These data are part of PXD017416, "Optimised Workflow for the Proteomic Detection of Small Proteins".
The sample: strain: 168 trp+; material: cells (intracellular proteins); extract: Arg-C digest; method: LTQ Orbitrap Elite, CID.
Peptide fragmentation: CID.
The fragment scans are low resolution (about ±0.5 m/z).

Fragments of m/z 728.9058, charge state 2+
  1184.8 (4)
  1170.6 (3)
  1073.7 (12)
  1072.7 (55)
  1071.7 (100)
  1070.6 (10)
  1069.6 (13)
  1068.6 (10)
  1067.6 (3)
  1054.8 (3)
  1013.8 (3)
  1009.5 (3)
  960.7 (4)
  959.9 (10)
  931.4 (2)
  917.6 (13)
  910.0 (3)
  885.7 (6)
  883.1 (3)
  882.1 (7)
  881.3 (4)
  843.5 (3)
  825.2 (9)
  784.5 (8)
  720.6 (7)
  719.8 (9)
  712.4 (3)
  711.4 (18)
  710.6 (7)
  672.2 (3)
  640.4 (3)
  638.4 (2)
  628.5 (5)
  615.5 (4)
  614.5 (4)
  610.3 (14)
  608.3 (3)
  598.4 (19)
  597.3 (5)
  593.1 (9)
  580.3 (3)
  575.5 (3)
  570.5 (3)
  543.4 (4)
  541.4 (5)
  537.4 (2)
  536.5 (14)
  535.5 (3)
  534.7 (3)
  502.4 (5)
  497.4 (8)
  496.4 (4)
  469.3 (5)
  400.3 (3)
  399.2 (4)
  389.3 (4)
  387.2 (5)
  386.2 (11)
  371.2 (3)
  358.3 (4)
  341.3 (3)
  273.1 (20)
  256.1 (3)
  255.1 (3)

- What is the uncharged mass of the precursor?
  Multiplying (m/z − 1.00728) by 2 gives a neutral mass of 1455.797 Da.

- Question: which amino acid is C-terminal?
  Lysine, written K.

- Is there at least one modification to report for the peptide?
  Modifications to report: none.

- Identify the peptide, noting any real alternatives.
  NSAIPMLDLKNIK
Confidence: 99%

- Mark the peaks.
  255.1 → b3-H2O
273.1 → b3
358.3 → a4
386.2 → b4
502.4 → y4
536.5 → y9(2+)
593.1 → y10(2+)
598.4 → y5-NH3
615.5 → y5
719.8 → prec-H2O(2+)
843.5 → y7
1071.7 → y9
1072.7 → y9 13C
1184.8 → y10

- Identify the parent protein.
  2,3,4,5-tetrahydropyridine-2,6-dicarboxylate N-acetyltransferase (dapH, O34981), residues 79 to 91.

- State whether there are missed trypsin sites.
  1 left uncut: after K10.

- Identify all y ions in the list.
  y4, y5, y7, y9 and y10.

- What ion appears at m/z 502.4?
  What appears at m/z 502.4 is y4, namely the last 4 residues (KNIK), charge 1+.